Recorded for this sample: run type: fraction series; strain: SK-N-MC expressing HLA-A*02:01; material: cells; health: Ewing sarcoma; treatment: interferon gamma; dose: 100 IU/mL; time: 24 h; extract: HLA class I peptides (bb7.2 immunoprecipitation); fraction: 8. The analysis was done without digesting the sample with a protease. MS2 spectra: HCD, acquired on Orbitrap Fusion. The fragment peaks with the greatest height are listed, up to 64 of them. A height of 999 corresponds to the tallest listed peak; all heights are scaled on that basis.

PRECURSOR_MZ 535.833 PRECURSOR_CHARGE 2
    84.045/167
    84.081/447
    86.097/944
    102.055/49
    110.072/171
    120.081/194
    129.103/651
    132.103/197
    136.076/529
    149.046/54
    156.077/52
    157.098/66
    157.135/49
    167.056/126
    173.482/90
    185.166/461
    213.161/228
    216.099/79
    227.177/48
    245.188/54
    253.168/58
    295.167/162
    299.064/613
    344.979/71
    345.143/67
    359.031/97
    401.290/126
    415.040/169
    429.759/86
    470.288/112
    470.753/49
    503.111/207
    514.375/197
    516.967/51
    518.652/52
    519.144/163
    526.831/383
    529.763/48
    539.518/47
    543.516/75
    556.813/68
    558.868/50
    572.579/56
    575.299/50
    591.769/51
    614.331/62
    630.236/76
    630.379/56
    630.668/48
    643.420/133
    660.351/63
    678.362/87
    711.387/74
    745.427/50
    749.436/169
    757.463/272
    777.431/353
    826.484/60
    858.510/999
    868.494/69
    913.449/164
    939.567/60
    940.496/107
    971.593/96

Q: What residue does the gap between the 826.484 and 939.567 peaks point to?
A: Delta = 113.083; match: leucine or isoleucine (L/I) (residue mass 113.084).

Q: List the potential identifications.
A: VLTNELRLI, 0.99

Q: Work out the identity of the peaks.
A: 84.045 = Imm-E-H2O, 86.097 = Imm-L/I, 102.055 = Imm-E, 132.103 = y1, 185.166 = a2, 213.161 = b2, 216.099 = internal TN, 227.177 = y2-H2O, 245.188 = y2, 345.143 = internal TNE, 401.290 = y3, 429.759 = y7++, 470.288 = b8++, 514.375 = y4, 526.831 = precursor-H2O++, 643.420 = y5, 757.463 = y6, 826.484 = b7, 858.510 = y7, 939.567 = b8, 971.593 = y8

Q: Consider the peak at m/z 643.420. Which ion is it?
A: The ion observed at m/z 643.420 is y5. It represents the last 5 residues (ELRLI), charge 1+.

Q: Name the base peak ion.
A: mz=858.510; ion=y7; description=the last 7 residues (TNELRLI), charge 1+

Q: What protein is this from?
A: Proteasome subunit alpha type-4 (PSMA4, P25789), residues 85 to 93.

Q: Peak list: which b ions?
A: b2, b7 and b8.